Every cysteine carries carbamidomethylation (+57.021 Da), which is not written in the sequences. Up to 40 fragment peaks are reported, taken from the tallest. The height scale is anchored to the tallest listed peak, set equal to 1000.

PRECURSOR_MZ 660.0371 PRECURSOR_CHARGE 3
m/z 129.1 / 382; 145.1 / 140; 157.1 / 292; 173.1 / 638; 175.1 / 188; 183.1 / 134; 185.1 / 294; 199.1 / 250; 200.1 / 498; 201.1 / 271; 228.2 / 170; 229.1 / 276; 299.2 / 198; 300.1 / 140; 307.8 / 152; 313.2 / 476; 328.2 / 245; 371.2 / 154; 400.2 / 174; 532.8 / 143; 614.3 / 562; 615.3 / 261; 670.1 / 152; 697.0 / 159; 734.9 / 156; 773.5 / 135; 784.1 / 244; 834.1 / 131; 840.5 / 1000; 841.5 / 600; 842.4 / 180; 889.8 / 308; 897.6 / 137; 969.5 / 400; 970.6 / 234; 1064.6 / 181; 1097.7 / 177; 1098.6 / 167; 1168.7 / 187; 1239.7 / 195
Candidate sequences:
1. IAQVVEVAAKEPEPSAAIR - 0.99
Chemical formula: C87H148N24O28; Calculated mass: 1977.0895 Da; Error: -0.0 ppm; Intensity explained: 51%; Protein's organism: Mycolicibacterium smegmatis; Observed mass: 1977.089 Da; Stretches of unproven order: I1-A2, V5-E6, P12-E13, P14-I18
Interpreted peaks: y8 at 840.5, y8+i at 841.5, y6 at 614.3, b3 at 313.2, y9 at 969.5, b2 at 185.1, a2 or y1-H2O at 157.1, y6+i at 615.3, y15^2 at 784.1, y9+i at 970.6, y12 at 1239.7, y1 at 175.1, y11 at 1168.7, y10 at 1097.7, y13^2 at 670.1, y6^2 at 307.8, y17^2 at 897.6

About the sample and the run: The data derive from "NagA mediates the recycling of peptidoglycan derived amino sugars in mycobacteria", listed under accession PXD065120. The biological source of the sample is Mycolicibacterium smegmatis. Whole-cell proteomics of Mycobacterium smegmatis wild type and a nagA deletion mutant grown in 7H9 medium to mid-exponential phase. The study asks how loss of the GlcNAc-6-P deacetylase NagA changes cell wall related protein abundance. Experimental condition: material: whole cells; medium: Middlebrook 7H9; time: mid-exponential phase (OD600 0.8); genotype: wild type. Digest: trypsin. Acquisition was done on Orbitrap Fusion. Fragment masses are of low resolution, good to about 0.5 m/z.